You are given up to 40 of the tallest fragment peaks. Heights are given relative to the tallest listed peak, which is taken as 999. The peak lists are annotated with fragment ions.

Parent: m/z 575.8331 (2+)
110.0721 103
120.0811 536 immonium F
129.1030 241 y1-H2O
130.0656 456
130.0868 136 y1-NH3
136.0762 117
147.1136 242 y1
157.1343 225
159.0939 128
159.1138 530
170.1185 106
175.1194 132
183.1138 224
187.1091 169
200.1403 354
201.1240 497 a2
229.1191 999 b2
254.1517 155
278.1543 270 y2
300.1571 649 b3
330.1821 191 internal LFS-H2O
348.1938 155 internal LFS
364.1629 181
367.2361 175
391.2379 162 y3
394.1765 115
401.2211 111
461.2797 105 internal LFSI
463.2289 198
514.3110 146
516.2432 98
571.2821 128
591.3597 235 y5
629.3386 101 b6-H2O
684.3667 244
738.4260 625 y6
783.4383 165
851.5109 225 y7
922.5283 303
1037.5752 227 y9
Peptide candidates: {"LDALFSIIMK": 0.99}
Modifications: none
Formula: C54H91N11O14S
Precursor error: +4.2 ppm
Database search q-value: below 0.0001
Source protein: Kynurenine 3-monooxygenase (BNA4, P38169)
Protein positions: 392-401
Organism: Saccharomyces cerevisiae
Neutral mass: 1149.652 Da
Residues whose order the peaks leave open: S6-I7

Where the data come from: Source species: Saccharomyces cerevisiae. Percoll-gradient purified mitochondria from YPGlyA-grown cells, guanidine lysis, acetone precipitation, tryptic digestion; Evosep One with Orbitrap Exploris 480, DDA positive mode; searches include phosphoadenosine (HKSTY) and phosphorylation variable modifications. Conditions of this sample: material: mitochondria; genotype: wild type; method: Orbitrap Exploris 480, DDA positive mode. The protease used was trypsin. These are HCD spectra.